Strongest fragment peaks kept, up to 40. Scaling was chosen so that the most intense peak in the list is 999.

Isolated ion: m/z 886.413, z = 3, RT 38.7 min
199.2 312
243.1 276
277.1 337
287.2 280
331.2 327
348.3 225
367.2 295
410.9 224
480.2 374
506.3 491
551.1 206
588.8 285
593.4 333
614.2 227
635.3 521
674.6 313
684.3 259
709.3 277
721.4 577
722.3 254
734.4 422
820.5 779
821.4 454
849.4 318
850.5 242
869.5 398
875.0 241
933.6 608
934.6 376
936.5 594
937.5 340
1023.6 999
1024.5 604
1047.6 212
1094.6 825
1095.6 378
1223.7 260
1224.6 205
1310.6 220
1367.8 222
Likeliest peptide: DNHILQVINENGSEASSDVEGTSNK
Confidence: 0.99
Molecular formula: C107H173N33O46
Calculated monoisotopic mass: 2656.2212 Da
Intensity explained: 85%
Bonds covered: 19 of 24
Protein: Glycosyltransferase 36 (Ccel_3412, B8I1R5)
Order not shown by the fragments: D1-H3, G21-T22, S23-K25
Fragment matches: 348.3 is y3; 506.3 is y5; 635.3 is y6; 734.4 is y7; 849.4 is y8; 936.5 is y9; 1023.6 is y10; 1094.6 is y11; 1223.7 is y12; 1310.6 is y13; 1367.8 is y14; 684.3 is y14(2+); 367.2 is b3; 480.2 is b4; 593.4 is b5; 721.4 is b6; 820.5 is b7; 410.9 is b7(2+); 933.6 is b8; 1047.6 is b9; 588.8 is b10(2+); 674.6 is b12(2+); 243.1 is y2-H2O; 331.2 is y3-NH3; 709.3 is b13-H2O(2+) or b13-NH3(2+); 722.3 is b6 iso1; 821.4 is b7 iso1; 934.6 is b8 iso1; 937.5 is y9 iso1; 1024.5 is y10 iso1; 1095.6 is y11 iso1; 1224.6 is y12 iso1

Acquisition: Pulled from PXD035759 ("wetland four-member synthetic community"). Sample details: organism: Ruminiclostridium cellulolyticum + Desulfovibrio vulgaris + Methanospirillum hungatei + Methanosaeta concilii; strain: H10 + Hildenborough + JF-1 + GP6; material: cells (quad-culture cell pellet); medium: modified VM medium with 10 g/L cellulose. The protease here was trypsin. Spectra from LTQ Orbitrap Elite, fragmentation method HCD. Expect fragment mass errors of up to 0.5 m/z.